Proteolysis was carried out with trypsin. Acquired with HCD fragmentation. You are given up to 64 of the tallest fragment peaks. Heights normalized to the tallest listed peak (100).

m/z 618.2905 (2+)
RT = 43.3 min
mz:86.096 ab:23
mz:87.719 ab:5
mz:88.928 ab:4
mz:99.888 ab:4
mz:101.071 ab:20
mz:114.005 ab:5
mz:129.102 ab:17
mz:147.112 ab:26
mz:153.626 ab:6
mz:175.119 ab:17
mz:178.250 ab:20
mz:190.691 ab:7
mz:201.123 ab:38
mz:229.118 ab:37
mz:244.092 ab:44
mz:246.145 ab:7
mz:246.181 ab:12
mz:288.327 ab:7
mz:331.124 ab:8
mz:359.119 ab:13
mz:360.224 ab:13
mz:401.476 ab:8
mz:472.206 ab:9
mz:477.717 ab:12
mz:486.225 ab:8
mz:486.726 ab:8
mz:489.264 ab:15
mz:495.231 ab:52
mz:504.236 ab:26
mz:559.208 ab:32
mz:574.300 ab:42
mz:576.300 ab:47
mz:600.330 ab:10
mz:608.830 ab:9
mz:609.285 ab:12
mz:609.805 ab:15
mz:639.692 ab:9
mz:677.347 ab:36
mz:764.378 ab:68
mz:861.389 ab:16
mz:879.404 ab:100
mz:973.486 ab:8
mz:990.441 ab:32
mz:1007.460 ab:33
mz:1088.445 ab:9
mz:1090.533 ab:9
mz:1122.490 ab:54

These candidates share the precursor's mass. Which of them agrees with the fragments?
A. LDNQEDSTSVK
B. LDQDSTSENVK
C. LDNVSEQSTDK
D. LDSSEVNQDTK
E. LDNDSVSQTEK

Answer: B (LDQDSTSENVK). b and y ions matched to peaks: 6 for A, 13 for B, 5 for C, 5 for D and 5 for E.

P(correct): 99%
Matched peaks: 147.112 y1 | 246.181 y2 | 360.224 y3 | 489.264 y4 | 576.300 y5 | 677.347 y6 | 764.378 y7 | 879.404 y8 | 1007.460 y9 | 504.236 y9^2+ | 1122.490 y10 | 229.118 b2 | 472.206 b4 | 129.102 y1-18 | 861.389 y8-18 | 990.441 y9-17 | 495.231 y9-18^2+ | 201.123 a2 | 609.285 parent-18^2+ | 244.092 internal-DQ | 331.124 internal-QDS | 359.119 internal-DQD | 86.096 Imm-L/I | 101.071 Imm-Q